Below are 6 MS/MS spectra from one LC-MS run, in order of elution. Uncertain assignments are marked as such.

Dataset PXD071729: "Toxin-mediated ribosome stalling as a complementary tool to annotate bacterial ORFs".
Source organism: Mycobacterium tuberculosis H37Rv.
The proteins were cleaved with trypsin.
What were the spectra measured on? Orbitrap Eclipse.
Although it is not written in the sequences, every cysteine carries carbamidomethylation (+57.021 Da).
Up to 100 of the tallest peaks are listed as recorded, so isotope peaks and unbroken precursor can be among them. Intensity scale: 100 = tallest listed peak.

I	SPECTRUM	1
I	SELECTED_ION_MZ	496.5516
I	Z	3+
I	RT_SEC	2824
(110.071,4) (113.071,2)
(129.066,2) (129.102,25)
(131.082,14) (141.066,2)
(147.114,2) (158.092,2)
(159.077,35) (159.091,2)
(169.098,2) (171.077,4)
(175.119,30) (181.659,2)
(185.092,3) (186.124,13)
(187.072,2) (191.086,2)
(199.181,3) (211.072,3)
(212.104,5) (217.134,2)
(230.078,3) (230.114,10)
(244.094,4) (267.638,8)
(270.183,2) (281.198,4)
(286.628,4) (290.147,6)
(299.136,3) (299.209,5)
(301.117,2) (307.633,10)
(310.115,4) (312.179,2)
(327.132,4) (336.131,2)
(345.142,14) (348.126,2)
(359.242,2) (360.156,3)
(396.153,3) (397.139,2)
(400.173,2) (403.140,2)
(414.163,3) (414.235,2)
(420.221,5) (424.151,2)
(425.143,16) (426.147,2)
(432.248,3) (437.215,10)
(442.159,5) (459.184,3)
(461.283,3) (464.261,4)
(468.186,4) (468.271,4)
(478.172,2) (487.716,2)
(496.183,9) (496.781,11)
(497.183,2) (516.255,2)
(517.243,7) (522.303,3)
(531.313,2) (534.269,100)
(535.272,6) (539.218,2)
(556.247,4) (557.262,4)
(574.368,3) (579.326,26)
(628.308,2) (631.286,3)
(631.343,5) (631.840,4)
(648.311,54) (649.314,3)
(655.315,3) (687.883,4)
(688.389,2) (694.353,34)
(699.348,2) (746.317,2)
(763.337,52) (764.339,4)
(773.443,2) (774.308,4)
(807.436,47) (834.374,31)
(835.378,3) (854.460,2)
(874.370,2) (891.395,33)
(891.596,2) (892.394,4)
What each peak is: none made
Proposed peptides: unassigned

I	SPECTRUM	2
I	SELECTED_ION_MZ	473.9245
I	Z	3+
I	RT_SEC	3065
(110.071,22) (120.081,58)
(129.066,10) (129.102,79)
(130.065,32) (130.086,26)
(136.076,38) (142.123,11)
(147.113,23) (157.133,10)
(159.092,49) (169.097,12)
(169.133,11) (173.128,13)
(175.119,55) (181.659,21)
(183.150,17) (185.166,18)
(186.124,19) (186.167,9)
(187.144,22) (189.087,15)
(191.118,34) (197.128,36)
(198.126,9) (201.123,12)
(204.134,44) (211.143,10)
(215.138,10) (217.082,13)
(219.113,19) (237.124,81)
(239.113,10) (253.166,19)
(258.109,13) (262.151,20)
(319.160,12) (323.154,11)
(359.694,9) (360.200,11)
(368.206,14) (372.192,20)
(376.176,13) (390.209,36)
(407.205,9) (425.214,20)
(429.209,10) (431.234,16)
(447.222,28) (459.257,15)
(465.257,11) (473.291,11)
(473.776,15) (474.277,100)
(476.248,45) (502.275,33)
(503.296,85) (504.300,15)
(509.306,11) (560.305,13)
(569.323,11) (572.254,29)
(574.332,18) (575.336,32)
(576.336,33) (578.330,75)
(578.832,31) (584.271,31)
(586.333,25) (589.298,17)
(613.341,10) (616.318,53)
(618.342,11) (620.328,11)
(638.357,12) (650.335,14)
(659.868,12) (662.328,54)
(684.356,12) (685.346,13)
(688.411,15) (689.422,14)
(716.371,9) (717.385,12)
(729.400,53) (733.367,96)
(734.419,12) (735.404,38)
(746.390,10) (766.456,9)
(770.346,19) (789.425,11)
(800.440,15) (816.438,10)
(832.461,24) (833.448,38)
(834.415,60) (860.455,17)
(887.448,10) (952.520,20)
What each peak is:
- 129.10: y1-H2O
- 130.09: y1-NH3
- 136.08: immonium Y
- 147.11: y1
- 186.12: y2-H2O
- 204.13: y2
- 237.12: a2
- 319.16: y3
- 360.20: b3-H2O
- 372.19: y4-H2O
- 429.21: y5-H2O
- 447.22: y5
- 560.31: y6
- 569.32: y12-H2O++
- 578.33: y12++
- 578.83: y12++ isotope
- 613.34: b5-H2O
- 659.87: y13++
- 789.43: b7
- 860.46: b8
Proposed peptides:
- TYLRPGTALGADGK (prob. 0.99)
Monoisotopic mass: 1418.7518 Da | Stretches of unproven order: L3-T7, G10-A11

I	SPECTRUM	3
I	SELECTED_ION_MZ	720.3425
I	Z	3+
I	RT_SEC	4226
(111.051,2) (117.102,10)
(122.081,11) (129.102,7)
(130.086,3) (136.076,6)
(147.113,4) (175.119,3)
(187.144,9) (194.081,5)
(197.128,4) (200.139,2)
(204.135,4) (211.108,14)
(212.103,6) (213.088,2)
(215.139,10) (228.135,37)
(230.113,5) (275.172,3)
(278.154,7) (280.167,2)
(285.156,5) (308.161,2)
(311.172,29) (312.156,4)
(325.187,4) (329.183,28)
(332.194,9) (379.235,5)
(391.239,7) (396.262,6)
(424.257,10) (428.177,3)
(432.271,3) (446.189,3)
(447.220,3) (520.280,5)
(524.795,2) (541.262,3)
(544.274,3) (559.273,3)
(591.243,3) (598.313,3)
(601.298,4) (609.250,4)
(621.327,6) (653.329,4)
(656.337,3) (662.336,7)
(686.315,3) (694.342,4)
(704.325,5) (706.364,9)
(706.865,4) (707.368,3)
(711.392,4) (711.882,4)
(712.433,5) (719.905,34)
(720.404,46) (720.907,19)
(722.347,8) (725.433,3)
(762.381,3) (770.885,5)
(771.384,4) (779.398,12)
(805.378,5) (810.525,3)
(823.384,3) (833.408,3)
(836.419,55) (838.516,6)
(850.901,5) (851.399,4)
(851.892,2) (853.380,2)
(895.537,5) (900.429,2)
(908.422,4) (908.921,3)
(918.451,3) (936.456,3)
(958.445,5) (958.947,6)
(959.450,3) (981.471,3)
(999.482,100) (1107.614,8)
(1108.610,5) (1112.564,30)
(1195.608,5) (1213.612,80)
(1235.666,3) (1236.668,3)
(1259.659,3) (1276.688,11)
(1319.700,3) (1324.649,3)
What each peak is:
- 175.12: y1
- 215.14: a2
- 432.27: y3
- 524.80: y9++
- 706.36: y12++
- 706.87: y12++ isotope
- 707.37: y12++ 2nd isotope
- 770.89: y13++
- 771.38: y13++ isotope
- 833.41: y7-NH3
- 850.90: y14++
- 851.40: y14++ isotope
- 958.45: y16++
- 958.95: y16++ isotope
- 959.45: y16++ 2nd isotope
Proposed peptides:
- ELTNCETFDVVTTTDTRR isolated at M+1 (prob. 0.90)
Monoisotopic mass: 2157.0008 Da | Stretches of unproven order: E1-L2, T3-N4, T7-D9, V10-D15, T16-R17

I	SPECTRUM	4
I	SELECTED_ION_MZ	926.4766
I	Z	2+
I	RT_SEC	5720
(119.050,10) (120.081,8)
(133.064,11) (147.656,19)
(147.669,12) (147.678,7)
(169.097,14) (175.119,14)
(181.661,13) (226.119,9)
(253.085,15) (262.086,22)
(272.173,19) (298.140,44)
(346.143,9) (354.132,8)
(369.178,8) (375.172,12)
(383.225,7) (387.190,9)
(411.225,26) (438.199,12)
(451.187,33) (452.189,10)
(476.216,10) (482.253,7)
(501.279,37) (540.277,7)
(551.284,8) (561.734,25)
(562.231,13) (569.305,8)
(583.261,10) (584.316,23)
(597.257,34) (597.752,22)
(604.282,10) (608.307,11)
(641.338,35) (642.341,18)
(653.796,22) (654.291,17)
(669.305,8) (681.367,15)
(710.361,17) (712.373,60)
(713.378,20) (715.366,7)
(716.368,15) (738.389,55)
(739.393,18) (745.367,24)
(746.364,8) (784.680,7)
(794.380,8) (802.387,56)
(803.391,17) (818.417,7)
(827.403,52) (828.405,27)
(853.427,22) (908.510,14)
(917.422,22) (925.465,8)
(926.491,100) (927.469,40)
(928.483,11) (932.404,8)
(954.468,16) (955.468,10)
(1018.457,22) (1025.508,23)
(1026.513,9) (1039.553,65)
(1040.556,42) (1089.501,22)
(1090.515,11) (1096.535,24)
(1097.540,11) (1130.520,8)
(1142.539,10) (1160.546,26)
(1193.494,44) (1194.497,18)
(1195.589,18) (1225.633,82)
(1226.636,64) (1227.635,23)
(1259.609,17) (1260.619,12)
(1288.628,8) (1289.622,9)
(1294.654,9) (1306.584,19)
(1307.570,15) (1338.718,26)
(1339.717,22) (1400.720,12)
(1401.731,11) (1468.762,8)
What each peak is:
- 175.12: y1
- 226.12: internal AGP
- 272.17: y2
- 298.14: internal PAE
- 369.18: internal APAE
- 411.23: internal PAEL
- 584.32: y5
- 608.31: b7-H2O
- 641.34: y6
- 642.34: y6 isotope
- 712.37: y7
- 713.38: y7 isotope
- 794.38: b8-H2O
- 827.40: y8
- 828.41: y8 isotope
- 1039.55: y10
- 1040.56: y10 isotope
- 1225.63: y11
- 1226.64: y11 isotope
- 1227.64: y11 2nd isotope
- 1338.72: y12
- 1339.72: y12 isotope
Proposed peptides:
- GSAPAELWLVDAGPNTPR isolated at M+1 (prob. 0.99)
Monoisotopic mass: 1849.9323 Da | Stretches of unproven order: G1-E6, L9-V10, P14-T16

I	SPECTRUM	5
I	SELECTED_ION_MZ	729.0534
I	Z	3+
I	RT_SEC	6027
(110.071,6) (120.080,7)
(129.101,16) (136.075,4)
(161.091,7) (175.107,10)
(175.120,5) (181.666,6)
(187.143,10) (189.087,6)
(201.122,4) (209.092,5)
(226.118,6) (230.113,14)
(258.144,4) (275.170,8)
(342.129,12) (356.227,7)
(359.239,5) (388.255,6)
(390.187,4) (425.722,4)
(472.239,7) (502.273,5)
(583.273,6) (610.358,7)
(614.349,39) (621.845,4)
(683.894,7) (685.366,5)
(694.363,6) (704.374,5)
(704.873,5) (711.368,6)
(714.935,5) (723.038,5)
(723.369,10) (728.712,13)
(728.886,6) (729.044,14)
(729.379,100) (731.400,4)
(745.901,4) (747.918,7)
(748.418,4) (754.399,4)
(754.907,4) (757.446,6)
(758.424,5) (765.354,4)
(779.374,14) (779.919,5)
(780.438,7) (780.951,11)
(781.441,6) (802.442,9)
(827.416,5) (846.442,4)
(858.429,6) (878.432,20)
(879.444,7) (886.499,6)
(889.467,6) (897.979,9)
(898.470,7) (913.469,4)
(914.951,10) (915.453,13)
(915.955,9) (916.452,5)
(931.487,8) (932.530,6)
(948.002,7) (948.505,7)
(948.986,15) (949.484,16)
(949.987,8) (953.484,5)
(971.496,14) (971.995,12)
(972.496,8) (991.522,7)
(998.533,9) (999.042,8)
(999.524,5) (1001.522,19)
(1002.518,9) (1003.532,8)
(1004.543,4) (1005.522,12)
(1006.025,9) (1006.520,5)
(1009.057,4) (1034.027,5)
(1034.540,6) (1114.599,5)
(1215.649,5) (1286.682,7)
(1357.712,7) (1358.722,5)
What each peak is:
- 110.07: immonium H
- 161.09: a2
- 175.11: y2
- 189.09: b2
- 472.24: b5-H2O
- 723.04: p-NH3+++
- 723.37: p-NH3+++ isotope
- 728.71: p+++
- 729.04: p+++ isotope
- 757.45: y7
- 827.42: b8
- 886.50: y8
- 898.47: b9
- 913.47: b17++
- 948.00: y18++
- 948.51: y18++ isotope
- 948.99: b18++
- 949.48: b18++ isotope
- 949.99: b18++ 2nd isotope
- 998.53: y19++
- 999.04: y19++ isotope
- 1001.52: y9
- 1002.52: y9 isotope
- 1005.52: b19++
- 1006.03: b19++ isotope
- 1006.52: b19++ 2nd isotope
- 1034.03: b20++
- 1114.60: y10
- 1215.65: y11
- 1286.68: y12
- 1357.71: y13
- 1358.72: y13 isotope
Proposed peptides:
- TSTTVVTHAATIDELREALGV isolated at M+1 (prob. 0.99)
Monoisotopic mass: 2183.1434 Da | Stretches of unproven order: T1-S2, T4-H8, L15-E17

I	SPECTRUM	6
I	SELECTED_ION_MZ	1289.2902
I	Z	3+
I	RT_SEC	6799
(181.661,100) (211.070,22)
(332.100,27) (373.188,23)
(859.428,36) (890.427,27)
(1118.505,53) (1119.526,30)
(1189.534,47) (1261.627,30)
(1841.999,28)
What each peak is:
- 332.10: b3
- 373.19: internal PFQ
- 859.43: y8
- 1118.51: y11
- 1189.53: y12
Proposed peptides:
- GNCFIFADGAAAVVVGETPFQGIGPTVAGSDGEQADAIR isolated at M+1 (prob. 0.60)
- another sequence or form (prob. 0.40)